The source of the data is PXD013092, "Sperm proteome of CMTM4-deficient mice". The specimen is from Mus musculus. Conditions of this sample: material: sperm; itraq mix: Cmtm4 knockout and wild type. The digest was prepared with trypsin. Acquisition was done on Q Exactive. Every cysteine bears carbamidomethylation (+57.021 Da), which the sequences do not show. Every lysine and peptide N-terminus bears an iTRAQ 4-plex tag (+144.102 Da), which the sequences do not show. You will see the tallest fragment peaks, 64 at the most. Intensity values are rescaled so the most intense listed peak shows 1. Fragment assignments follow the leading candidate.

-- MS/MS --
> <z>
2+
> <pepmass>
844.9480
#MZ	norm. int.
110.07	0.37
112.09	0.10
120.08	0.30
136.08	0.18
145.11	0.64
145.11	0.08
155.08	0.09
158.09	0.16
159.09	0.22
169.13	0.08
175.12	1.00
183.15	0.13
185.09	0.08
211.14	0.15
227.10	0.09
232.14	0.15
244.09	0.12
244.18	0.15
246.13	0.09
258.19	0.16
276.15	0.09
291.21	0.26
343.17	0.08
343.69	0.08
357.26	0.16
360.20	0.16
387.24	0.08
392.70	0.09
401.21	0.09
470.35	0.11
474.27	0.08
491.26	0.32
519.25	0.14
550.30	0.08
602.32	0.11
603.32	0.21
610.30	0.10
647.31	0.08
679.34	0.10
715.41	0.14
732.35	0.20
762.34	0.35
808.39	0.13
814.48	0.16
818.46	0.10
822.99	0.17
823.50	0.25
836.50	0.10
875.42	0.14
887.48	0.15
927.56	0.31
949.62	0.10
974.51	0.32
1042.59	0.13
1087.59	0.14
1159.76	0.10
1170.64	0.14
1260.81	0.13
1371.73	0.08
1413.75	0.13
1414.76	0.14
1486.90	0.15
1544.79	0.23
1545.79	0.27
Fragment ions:
m/z 175.12: y1
m/z 232.14: y2
m/z 360.20: y3
m/z 602.32: y5
m/z 715.41: y6
m/z 814.48: y7
m/z 927.56: y8
m/z 1042.59: y9
m/z 1170.64: y10
m/z 1413.75: y12
m/z 276.15: b1
m/z 519.25: b3
m/z 647.31: b4
m/z 762.34: b5
m/z 875.42: b6
m/z 1087.59: b8
m/z 158.09: y1-NH3
m/z 343.17: y3-NH3
m/z 491.26: a3
m/z 244.09: QD internal
m/z 112.09: immonium R-NH3
m/z 159.09: immonium W
m/z 145.11: whole tag
m/z 1414.76: y12 isotope
Assignment: MGWQDIVLLEQGR
ID confidence: secure, 99%
Modified residues: only the fixed ones; Formula: C72[13C]3H121N20[15N]O21S; Error: -1.4 ppm; Intensity explained: 47%; Bond coverage: 10 of 12; Source protein: Pyruvate dehydrogenase phosphatase regulatory subunit, mitochondrial (Pdpr, Q7TSQ8)